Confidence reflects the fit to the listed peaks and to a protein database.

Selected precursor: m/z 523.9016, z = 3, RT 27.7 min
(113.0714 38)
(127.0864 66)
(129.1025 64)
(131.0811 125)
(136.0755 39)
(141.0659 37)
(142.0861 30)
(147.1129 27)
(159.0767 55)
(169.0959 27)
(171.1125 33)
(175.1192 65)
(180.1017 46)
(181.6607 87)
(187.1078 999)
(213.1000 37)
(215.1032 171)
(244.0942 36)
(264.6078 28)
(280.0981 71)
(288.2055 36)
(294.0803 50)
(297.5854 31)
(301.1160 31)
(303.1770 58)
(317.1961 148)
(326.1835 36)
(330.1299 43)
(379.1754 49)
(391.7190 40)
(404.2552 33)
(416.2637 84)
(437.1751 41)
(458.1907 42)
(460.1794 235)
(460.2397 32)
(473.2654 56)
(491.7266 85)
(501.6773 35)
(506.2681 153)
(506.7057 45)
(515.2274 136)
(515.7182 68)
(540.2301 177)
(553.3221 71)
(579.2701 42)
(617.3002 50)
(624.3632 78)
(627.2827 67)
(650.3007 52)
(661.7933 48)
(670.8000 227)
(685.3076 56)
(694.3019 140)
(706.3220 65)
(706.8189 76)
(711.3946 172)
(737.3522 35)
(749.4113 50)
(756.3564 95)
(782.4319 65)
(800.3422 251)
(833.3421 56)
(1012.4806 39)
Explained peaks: {"670.8000": "y13(2+)", "711.3946": "y6", "131.0811": "a2", "416.2637": "y3", "624.3632": "y5", "706.8189": "y14(2+) M+1", "553.3221": "y4", "627.2827": "y12(2+)", "782.4319": "y7", "175.1192": "y1", "706.3220": "y14(2+)", "303.1770": "y2", "159.0767": "b2", "661.7933": "y13-18(2+)", "391.7190": "y7(2+)", "1012.4806": "y9", "141.0659": "b2-18"}
Suggested sequence: ASASN[Ammonia-loss]GSDDASAHIQR (medium)
Observed mass: 1568.683 Da

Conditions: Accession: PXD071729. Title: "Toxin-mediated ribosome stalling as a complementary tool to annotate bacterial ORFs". Sample from Mycobacterium tuberculosis H37Rv. Digest: trypsin. Acquired on Orbitrap Eclipse.